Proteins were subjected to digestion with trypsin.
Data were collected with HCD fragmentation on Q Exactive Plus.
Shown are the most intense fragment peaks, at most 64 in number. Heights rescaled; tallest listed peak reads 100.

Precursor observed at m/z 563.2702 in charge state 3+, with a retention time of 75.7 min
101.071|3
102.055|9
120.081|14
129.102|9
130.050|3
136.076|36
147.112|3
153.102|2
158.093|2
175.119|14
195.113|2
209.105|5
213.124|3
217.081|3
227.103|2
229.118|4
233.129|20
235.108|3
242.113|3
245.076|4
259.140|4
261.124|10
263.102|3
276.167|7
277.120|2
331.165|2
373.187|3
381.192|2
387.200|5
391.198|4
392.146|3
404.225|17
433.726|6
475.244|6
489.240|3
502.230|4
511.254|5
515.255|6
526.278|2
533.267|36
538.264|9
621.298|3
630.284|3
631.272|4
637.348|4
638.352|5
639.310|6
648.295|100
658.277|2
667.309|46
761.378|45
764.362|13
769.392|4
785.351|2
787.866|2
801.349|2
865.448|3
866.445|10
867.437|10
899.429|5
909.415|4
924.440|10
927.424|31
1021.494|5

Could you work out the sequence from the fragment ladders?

With m/z 563.2702 and charge 3+, the precursor has a neutral mass of 1686.789 Da.

We read the y series from the C-terminus, starting from water plus a proton (19.018):
y1 175.119: +156.101 = R
y3 404.225: +229.106 = perhaps Q + T (order unknown)
y4 533.267: +129.042 = E
y5 648.295: +115.028 = D
y6 761.378: +113.083 = L/I
y7 924.440: +163.062 = Y
y8 1021.494: +97.054 = P
Remainder from the last y ion to MH+: 666.30 = residues not identified by this step

The b series goes from the N-terminus, and its starting value is a proton (1.007):
b? 391.198: +390.191 = residues not identified by this step
b? 538.264: +147.066 = F
b? 667.309: +129.045 = E
b? 764.362: +97.053 = P
b? 927.424: +163.062 = Y

Sequence with mass gaps: [gap 390.191]FEPYLDE[gap 229.106]R. L stands for leucine or isoleucine, which have the same mass.

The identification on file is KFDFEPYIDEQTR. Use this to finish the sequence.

390.191 = KFD (calculated 390.190)
229.106 = QT (calculated 229.106)
Peptide mass: 1686.789 Da (calculated).

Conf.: near certain, 99%
Fragment matches: {"175.119": "y1", "404.225": "y3", "533.267": "y4", "648.295": "y5", "761.378": "y6", "381.192": "y6++", "924.440": "y7", "1021.494": "y8", "511.254": "y8++", "391.198": "b3", "538.264": "b4", "667.309": "b5", "764.362": "b6", "927.424": "b7", "158.093": "y1-NH3", "387.200": "y3-NH3", "515.255": "y4-H2O", "630.284": "y5-H2O", "631.272": "y5-NH3", "373.187": "b3-H2O", "261.124": "b4-NH3++", "909.415": "b7-H2O", "639.310": "a5", "899.429": "a7", "217.081": "internal DE-CO", "227.103": "internal EP", "229.118": "internal ID", "235.108": "internal FD-CO", "245.076": "internal DE", "263.102": "internal FD", "277.120": "internal FE", "392.146": "internal DFE", "101.071": "imm(Q)", "102.055": "imm(E)", "120.081": "imm(F)", "136.076": "imm(Y)"}